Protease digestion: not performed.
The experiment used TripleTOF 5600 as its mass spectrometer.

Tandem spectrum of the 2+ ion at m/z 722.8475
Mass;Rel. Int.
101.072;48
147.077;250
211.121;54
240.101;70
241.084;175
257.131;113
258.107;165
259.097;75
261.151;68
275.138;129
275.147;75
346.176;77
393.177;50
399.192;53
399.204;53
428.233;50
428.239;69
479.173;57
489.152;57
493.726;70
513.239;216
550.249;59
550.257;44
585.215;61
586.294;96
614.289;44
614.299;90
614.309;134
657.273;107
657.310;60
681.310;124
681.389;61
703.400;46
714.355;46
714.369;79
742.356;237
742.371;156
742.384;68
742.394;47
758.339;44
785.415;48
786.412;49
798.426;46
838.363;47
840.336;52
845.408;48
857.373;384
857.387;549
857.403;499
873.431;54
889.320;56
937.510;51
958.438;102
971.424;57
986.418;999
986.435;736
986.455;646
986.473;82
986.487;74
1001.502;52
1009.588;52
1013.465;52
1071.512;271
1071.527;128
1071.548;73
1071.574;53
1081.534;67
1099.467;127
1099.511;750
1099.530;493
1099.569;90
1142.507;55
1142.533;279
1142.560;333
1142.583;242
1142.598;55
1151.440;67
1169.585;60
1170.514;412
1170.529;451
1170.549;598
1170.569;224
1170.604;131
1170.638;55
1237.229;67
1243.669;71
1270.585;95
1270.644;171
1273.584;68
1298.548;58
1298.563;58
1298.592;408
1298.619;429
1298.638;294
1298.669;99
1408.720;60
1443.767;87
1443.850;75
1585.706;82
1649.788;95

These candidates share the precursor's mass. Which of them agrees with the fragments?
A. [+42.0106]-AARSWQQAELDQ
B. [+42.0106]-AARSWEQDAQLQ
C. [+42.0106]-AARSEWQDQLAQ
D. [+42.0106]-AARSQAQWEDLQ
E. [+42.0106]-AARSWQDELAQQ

E ([+42.0106]-AARSWQDELAQQ).

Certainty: confident
Matched peaks: 101.07 -> imm(Q), 147.08 -> y1, 258.11 -> y2-NH3, 275.14 -> y2, 346.18 -> y3, 428.23 -> b4, 493.73 -> b8^2+, 550.26 -> b9^2+, 614.31 -> b5, 657.31 -> y11-H2O^2+, 714.37 -> a6, 742.36 -> b6, 857.39 -> b7, 958.44 -> a8, 986.44 -> b8, 1071.53 -> a9, 1099.51 -> b9, 1142.56 -> a10, 1170.55 -> b10, 1298.62 -> b11